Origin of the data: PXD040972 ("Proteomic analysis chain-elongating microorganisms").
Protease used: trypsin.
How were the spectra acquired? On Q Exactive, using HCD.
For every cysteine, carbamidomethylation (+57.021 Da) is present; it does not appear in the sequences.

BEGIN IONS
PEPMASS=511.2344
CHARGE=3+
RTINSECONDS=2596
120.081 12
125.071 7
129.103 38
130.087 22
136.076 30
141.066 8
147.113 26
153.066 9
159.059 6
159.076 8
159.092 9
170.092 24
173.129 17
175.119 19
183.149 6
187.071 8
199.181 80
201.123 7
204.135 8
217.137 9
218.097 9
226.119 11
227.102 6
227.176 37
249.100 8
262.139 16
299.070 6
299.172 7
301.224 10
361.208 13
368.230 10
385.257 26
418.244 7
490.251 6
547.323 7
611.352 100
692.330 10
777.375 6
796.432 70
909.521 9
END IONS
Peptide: NMSIEHQAMEVDK
Chance of being right: 0.90
Other contenders: none
Monoisotopic mass: 1530.6807 Da | Share of listed intensity explained: 19% | Bond coverage: 5 of 12 | Precursor neutral mass: 1530.681 Da
Marked peaks: {"147.113": "y(1)", "262.139": "y(2)", "361.208": "y(3)", "490.251": "y(4)", "692.330": "y(6)", "129.103": "y(1)-H2O", "130.087": "y(1)-NH3", "218.097": "a(2)"}